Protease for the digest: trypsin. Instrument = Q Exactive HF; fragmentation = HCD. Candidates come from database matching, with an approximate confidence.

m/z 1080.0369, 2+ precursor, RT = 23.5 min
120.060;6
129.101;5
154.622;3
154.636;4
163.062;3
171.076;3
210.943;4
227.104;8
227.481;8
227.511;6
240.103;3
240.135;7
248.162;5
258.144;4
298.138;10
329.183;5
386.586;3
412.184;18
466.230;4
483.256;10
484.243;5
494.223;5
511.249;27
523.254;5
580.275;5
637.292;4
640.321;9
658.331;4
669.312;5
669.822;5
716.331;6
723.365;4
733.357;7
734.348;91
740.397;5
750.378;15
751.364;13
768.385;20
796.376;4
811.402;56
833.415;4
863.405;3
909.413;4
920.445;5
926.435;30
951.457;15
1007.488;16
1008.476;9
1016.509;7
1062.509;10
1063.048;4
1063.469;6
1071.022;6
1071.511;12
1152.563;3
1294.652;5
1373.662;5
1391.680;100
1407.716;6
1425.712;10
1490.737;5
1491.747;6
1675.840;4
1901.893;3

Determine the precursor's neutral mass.
2158.059 Da, the result of (m/z minus 1.00728) times 2.

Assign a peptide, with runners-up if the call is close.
{"EKPEANVPSTVSSVPGGSGMTK": "99%"}

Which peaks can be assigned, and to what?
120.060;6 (unknown)
129.101;5 (y1-H2O+)
154.622;3 (unknown)
154.636;4 (unknown)
163.062;3 (unknown)
171.076;3 (unknown)
210.943;4 (unknown)
227.104;8 (internal PE)
227.481;8 (unknown)
227.511;6 (unknown)
240.103;3 (unknown)
240.135;7 (b2-H2O+)
248.162;5 (y2+)
258.144;4 (b2+)
298.138;10 (internal PEA)
329.183;5 (unknown)
386.586;3 (unknown)
412.184;18 (internal PEAN)
466.230;4 (b4-H2O+)
483.256;10 (unknown)
484.243;5 (b4+)
494.223;5 (unknown)
511.249;27 (internal PEANV)
523.254;5 (y5+)
580.275;5 (y6+)
637.292;4 (y7+)
640.321;9 (unknown)
658.331;4 (unknown)
669.312;5 (b6+)
669.822;5 (unknown)
716.331;6 (y8-H2O+)
723.365;4 (unknown)
733.357;7 (unknown)
734.348;91 (y8+)
740.397;5 (unknown)
750.378;15 (b7-H2O+)
751.364;13 (b7-NH3+)
768.385;20 (b7+)
796.376;4 (unknown)
811.402;56 (unknown)
833.415;4 (y9+)
863.405;3 (unknown)
909.413;4 (unknown)
920.445;5 (y10+)
926.435;30 (unknown)
951.457;15 (y20++)
1007.488;16 (y11+)
1008.476;9 (unknown)
1016.509;7 (unknown)
1062.509;10 (unknown)
1063.048;4 (unknown)
1063.469;6 (unknown)
1071.022;6 (prec-H2O++)
1071.511;12 (prec-NH3++)
1152.563;3 (unknown)
1294.652;5 (y14+)
1373.662;5 (y15-H2O+)
1391.680;100 (y15+)
1407.716;6 (b14-H2O+)
1425.712;10 (b14+)
1490.737;5 (y16+)
1491.747;6 (y16+ M+1)
1675.840;4 (y18+)
1901.893;3 (y20+)